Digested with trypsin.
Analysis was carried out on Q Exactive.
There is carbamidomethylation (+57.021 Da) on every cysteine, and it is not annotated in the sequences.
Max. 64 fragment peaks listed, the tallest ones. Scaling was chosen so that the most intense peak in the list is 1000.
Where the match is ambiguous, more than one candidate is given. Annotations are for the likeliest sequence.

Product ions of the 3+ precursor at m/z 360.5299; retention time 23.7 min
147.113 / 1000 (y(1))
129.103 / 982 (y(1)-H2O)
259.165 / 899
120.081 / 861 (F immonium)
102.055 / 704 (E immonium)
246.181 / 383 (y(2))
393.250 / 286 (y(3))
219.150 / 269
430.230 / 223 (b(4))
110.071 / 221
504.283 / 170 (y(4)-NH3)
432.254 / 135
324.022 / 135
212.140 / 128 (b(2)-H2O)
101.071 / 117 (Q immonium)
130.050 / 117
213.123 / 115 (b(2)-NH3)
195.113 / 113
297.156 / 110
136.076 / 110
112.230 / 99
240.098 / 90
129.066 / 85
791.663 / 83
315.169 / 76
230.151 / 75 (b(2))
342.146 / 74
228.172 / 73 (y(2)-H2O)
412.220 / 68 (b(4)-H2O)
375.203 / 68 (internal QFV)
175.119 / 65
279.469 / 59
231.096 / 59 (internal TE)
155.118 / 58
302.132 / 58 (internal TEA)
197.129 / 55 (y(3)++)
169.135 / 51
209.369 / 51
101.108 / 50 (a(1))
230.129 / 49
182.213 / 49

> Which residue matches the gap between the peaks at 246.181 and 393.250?
Difference 147.069, in line with phenylalanine (F) (residue mass 147.068).

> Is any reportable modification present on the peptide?
None.

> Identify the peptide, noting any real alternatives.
{"KTEAEQFVK": 0.99}

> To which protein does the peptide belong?
Peptidase S9 prolyl oligopeptidase active sitedomain-containing protein (TPE_2272, S6A4T1, Treponema pedis), residues 211 to 219.

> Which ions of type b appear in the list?
b2 and b4.

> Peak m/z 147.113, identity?
Ion: y(1). m/z: 147.113. Corresponds to the last residue (K), charge 1+.